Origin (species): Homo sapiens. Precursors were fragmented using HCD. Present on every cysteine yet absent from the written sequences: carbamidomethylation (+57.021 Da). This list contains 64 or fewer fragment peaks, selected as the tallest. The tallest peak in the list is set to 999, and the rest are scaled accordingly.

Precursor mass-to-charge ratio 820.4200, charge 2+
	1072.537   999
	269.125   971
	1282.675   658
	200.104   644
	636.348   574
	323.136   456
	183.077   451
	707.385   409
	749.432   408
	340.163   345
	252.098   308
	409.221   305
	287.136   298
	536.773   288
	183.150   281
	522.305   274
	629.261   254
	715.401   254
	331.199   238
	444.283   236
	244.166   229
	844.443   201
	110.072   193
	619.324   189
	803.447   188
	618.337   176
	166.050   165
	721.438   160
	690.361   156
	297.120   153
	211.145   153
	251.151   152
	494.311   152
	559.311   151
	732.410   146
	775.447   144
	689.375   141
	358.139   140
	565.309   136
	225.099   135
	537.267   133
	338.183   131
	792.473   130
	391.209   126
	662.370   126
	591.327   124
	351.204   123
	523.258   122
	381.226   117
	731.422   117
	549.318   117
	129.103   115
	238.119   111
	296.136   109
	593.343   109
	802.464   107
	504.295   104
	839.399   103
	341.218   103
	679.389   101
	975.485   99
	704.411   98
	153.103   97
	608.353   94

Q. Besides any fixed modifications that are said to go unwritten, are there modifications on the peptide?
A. No modification to report.

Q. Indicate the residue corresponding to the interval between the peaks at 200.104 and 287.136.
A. gap=87.032; residue=serine (S); residue mass=87.032

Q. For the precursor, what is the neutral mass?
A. Take the m/z, subtract 1.00728, multiply what remains by 2, and you get 1638.825 Da.

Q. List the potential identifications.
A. AQSAPLPMEGVDISPK
Reliability: high, 99%
Competing matches: nothing close

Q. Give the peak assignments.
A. 129.10 y1-H2O; 183.08 b2-NH3; 183.15 internal PL-CO; 200.10 b2; 211.15 internal PL; 244.17 y2; 269.13 b3-H2O; 287.14 b3; 331.20 y3; 340.16 b4-H2O; 444.28 y4; 536.77 y10^2; 559.31 y5; 629.26 internal PMEGVD; 715.40 y7; 844.44 y8; 975.49 y9; 1072.54 y10; 1282.68 y12

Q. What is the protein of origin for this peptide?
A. Peptidyl-prolyl cis-trans isomerase FKBP4 (FKBP4, Q02790), residues 13 to 28.

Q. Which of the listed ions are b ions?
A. b2 and b3.

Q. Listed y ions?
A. y2, y3, y4, y5, y7, y8, y9, y10 and y12.